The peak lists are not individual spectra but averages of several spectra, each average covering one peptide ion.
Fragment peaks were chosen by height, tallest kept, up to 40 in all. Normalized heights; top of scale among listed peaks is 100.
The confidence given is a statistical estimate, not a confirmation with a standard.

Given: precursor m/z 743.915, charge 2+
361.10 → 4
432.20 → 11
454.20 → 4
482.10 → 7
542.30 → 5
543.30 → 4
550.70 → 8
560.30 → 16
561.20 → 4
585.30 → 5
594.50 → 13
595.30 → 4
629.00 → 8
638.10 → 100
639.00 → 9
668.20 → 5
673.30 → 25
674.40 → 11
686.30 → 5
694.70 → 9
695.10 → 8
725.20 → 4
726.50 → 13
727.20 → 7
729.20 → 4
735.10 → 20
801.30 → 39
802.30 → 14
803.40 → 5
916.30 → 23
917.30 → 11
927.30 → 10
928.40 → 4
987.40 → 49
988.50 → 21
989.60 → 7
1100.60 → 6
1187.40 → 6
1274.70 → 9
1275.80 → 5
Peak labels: 361.10 is y3 | 432.20 is y4 | 560.30 is y5 | 673.30 is y6 | 801.30 is y7 | 916.30 is y8 | 987.40 is y9 | 1100.60 is y10 | 550.70 is y10(2+) | 1187.40 is y11 | 594.50 is y11(2+) | 1274.70 is y12 | 638.10 is y12(2+) | 694.70 is y13(2+) | 686.30 is b7 | 927.30 is b9 | 585.30 is y11-H2O(2+) | 482.10 is b5-H2O | 668.20 is b7-H2O | 735.10 is precursor-H2O(2+) | 561.20 is y5 13C | 674.40 is y6 13C | 802.30 is y7 13C | 917.30 is y8 13C | 928.40 is b9 13C | 988.50 is y9 13C | 1275.80 is y12 13C
Candidate sequences:
* VLSSIADKLQAGER [99%]
Modifications: none
Monoisotopic mass: 1485.8151 Da
Intensity explained: 84%
Bonds covered: 11 of 13
Protein: Pantothenate synthetase (panC, P31663)

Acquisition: Taxon: Escherichia coli. The method of fragmentation was CID. Fragment masses are of low resolution, good to about 0.5 m/z.